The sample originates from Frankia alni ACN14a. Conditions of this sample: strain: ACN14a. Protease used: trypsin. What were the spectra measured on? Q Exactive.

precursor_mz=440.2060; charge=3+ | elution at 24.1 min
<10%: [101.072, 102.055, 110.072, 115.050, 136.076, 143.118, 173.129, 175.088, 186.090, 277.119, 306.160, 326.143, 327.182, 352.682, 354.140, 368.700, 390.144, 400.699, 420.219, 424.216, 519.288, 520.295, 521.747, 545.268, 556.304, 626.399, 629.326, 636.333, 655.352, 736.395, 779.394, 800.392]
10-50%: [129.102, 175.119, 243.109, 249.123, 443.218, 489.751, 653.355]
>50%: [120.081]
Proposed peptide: FEGGQM[Oxidation]PLHMR [99%]
Mods: oxidation on M6; Molecular formula: C56H87N17O16S2; Monoisotopic mass: 1317.5958 Da; Error: +0.3 ppm; Matched intensity: 78%; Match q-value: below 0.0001; Observed mass: 1317.596 Da; Stretches of unproven order: F1-E2, G3-Q5
Fragment ions: 175.119 is y(1) | 306.160 is y(2) | 443.218 is y(3) | 556.304 is y(4) | 653.355 is y(5) | 327.182 is y(5)(2+) | 800.392 is y(6) | 400.699 is y(6)(2+) | 521.747 is y(9)(2+) | 277.119 is b(2) | 636.333 is y(5)-NH3 | 736.395 is y(6)-CH4SO | 368.700 is y(6)-CH4SO(2+) | 489.751 is y(9)-CH4SO(2+) | 249.123 is a(2) | 115.050 is int(GG) | 243.109 is int(GGQ) | 390.144 is int(GGQM[Oxidation]) | 101.072 is imm(Q) | 102.055 is imm(E) | 110.072 is imm(H) | 120.081 is imm(F)